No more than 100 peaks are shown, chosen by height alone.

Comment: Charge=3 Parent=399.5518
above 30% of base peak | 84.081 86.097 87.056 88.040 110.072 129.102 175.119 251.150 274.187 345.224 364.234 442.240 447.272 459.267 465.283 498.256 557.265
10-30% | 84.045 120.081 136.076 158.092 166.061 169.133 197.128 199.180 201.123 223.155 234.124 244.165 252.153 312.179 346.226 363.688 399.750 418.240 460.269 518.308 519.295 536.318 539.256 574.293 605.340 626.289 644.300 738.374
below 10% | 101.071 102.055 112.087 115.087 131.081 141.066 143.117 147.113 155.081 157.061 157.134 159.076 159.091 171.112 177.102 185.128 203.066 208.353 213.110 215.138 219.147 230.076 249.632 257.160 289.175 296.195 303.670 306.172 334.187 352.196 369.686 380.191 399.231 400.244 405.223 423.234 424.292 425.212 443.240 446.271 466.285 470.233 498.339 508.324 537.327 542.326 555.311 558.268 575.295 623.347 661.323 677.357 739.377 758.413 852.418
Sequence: LHLTASDNAVR
Match probability: 0.99
Other candidates: -
Modified residues: none | Formula: C50H85N17O17 | Bonds covered: 9 of 10 | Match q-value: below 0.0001 | Precursor neutral mass: 1195.634 Da | Order taken from the database: L1-H2
Peak labels: y1 at 175.119 | b2 at 251.150 | imm(L/I) at 86.097 | y4 at 459.267 | y3 at 345.224 | y2 at 274.187 | b3 at 364.234 | y5-NH3 at 557.265 | y4-NH3 at 442.240 | imm(D) at 88.040 | b4 at 465.283 | imm(N) at 87.056 | imm(H) at 110.072 | b4-H2O at 447.272 | y5 at 574.293 | b5-H2O at 518.308 | b5 at 536.318 | a2 at 223.155 | y6-NH3 at 644.300 | y1-NH3 at 158.092 | b6²⁺ at 312.179 | b7 at 738.374 | y4 M+1 at 460.269 | b2 M+1 at 252.153 | internal-LT-H2O at 197.128 | y3 M+1 at 346.226 | b6-H2O at 605.340 | internal-AV-CO at 143.117 | internal-SD at 203.066 | internal-AS-CO at 131.081 | y5-NH3 M+1 at 558.268 | internal-DN at 230.076 | y6 at 661.323 | y2-NH3 at 257.160 | internal-HLT-H2O at 334.187 | imm(R-NH3) at 112.087 | y4-NH3 M+1 at 443.240 | internal-HLTA at 423.234 | a5 at 508.324 | internal-AS at 159.076 | internal-HLT at 352.196 | internal-AV at 171.112 | internal-LT at 215.138 | y5 M+1 at 575.295 | b6 at 623.347 | internal-AS-H2O at 141.066 | b4 M+1 at 466.285 | b8 at 852.418 | b7 M+1 at 739.377

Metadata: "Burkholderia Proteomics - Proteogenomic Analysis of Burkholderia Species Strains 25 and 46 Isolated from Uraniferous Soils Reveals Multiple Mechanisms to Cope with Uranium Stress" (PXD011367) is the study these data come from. Origin (species): Burkholderia sp. H5.7(2011). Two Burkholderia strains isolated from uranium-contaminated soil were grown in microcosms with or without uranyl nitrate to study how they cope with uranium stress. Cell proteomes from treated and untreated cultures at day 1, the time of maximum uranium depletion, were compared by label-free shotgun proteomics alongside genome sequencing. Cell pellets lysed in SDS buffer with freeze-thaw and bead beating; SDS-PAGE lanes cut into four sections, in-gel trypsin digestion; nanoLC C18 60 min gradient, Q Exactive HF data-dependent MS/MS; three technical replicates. Conditions of this sample: strain: SRS-46; genome: SAMN08567954; material: cells; treatment: uranyl nitrate; dose: 1000 µM uranium; time: 1 day; medium: 4 M medium with 0.04% yeast extract. The protease used was trypsin.